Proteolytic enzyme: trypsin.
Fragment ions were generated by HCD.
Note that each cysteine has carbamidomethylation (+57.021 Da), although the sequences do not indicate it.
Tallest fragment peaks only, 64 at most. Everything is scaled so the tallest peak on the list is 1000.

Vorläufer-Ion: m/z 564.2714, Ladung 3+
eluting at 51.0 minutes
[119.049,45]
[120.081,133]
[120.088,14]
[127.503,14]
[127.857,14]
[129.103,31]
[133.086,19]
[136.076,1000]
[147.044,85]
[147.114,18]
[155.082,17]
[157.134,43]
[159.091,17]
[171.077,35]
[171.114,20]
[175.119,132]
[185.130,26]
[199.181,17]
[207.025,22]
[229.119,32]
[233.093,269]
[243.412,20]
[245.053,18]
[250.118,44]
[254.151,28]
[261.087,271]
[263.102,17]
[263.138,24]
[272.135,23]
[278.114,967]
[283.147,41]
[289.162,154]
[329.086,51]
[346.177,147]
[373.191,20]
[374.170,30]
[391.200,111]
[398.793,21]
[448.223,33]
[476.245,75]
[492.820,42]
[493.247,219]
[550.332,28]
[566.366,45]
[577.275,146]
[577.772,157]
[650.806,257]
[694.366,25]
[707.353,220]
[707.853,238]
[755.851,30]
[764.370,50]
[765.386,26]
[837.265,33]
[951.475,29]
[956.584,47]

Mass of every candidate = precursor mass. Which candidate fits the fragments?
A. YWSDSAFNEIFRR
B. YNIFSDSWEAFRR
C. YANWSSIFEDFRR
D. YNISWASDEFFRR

B, peptide YNIFSDSWEAFRR. Matches among the b and y ions: 2 for A, 9 for B, 2 for C and 6 for D.

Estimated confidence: high, 99%
What each peak is: Y immonium = 136.076 | b2 = 278.114 | b2-NH3 = 261.087 | y10²⁺ = 650.806 | y11²⁺ 13C = 707.853 | y11²⁺ = 707.353 | y9²⁺ 13C = 577.772 | y9²⁺ = 577.275 | F immonium = 120.081 | y1 = 175.119 | b3 = 391.200 | y7²⁺ = 476.245 | y12²⁺ = 764.370 | a2 = 250.118 | y12-NH3²⁺ = 755.851 | b3-NH3 = 374.170 | y7 = 951.475 | b3-H2O = 373.191 | W immonium = 159.091